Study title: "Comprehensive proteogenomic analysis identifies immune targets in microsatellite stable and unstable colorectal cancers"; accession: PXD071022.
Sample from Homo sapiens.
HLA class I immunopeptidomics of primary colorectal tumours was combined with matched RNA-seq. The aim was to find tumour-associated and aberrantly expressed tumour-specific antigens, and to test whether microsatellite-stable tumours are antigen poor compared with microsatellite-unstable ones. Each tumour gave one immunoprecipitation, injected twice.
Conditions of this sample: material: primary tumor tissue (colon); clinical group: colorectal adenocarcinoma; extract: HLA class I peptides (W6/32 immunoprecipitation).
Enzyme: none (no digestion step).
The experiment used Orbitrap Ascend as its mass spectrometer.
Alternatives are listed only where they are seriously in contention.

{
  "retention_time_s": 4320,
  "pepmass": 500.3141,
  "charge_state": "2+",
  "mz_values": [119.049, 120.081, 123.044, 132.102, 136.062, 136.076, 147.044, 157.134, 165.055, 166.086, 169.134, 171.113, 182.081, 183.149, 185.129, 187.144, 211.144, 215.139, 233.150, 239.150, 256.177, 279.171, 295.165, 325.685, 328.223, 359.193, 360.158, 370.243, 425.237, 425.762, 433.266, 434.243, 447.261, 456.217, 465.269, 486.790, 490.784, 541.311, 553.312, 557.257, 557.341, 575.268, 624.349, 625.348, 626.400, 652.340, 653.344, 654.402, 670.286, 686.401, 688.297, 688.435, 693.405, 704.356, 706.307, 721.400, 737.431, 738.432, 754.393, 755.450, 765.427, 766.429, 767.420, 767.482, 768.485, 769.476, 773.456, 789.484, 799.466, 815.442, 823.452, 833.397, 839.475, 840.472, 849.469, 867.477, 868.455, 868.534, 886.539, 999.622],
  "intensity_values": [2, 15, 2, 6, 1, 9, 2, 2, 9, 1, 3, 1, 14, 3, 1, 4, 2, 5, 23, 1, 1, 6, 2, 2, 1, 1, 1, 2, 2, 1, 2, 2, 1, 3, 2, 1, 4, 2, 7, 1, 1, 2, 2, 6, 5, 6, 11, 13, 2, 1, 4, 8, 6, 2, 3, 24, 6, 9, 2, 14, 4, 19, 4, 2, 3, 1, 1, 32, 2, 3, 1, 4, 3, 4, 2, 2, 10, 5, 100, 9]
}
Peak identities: y1 132.102, y2 233.150, y6 688.435, y7 789.484, y8 886.539, b2 211.144, b7 767.482, b8 868.534, y2-18 215.139, y3-18 328.223, b8-18^2 425.762, a2 183.149, precursor 999.622, internal RV 256.177, internal PTSRV 541.311
ID: IPTSRVITL
Chance of being right: 99%
Mods: none
Molecular formula: C45H82N12O13
Theoretical neutral mass: 998.6124 Da
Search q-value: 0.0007
Observed mass: 998.614 Da
Order not shown by the fragments: S4-I7